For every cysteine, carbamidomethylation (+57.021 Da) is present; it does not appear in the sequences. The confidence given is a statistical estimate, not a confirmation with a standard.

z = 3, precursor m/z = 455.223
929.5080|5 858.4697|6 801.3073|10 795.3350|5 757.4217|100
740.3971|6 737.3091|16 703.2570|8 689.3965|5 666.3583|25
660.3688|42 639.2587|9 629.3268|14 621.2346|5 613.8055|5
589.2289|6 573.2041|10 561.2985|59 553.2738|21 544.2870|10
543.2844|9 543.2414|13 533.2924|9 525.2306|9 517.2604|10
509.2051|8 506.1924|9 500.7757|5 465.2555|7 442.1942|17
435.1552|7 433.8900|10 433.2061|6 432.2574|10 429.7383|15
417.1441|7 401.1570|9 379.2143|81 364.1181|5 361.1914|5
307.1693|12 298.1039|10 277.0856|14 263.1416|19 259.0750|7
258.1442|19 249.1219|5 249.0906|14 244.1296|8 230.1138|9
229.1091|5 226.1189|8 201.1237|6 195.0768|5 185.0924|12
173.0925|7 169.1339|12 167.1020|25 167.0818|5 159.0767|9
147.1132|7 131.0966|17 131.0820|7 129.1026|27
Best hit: M(ox)ESAATPVEREK
Conf.: 99%
Modified residues: oxidation on M1
Elemental formula: C55H94N16O22S
Share of listed intensity explained: 64%
Species: Arabidopsis thaliana
Observed mass: 1362.647 Da
Order not fixed by the main ion series: M1-E2, R10-E11
Annotation: 129.1026 y(1)-H2O; 131.0820 SA-CO internal; 147.1132 y(1); 159.0767 SA internal; 173.0925 AT internal; 226.1189 AAT-H2O internal; 230.1138 SAA internal; 244.1296 AAT internal; 249.0906 a(2); 258.1442 y(2)-H2O; 259.0750 b(2)-H2O; 277.0856 b(2); 364.1181 b(3); 379.2143 y(6)²⁺; 417.1441 b(4)-H2O; 429.7383 y(7)²⁺; 432.2574 y(3); 433.8900 parent-CH4SO³⁺; 435.1552 b(4); 442.1942 b(5)-CH4SO; 465.2555 y(8)²⁺; 500.7757 y(9)²⁺; 506.1924 b(5); 543.2414 b(6)-CH4SO; 543.2844 y(4)-H2O; 544.2870 y(10)²⁺; 561.2985 y(4); 589.2289 b(6)-H2O; 660.3688 y(5); 740.3971 y(6)-NH3; 757.4217 y(6); 858.4697 y(7); 929.5080 y(8)

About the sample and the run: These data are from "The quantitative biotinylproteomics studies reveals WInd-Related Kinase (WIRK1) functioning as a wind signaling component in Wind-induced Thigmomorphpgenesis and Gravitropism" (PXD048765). The sample comes from Arabidopsis thaliana. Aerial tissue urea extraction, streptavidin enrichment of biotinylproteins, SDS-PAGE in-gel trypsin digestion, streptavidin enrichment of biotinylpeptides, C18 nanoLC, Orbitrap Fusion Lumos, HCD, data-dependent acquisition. Recorded for this sample: material: aerial parts; treatment: wind 4 m/s for 5 min; genotype: MKK1-TurboID transgenic. Measured on Orbitrap Fusion Lumos.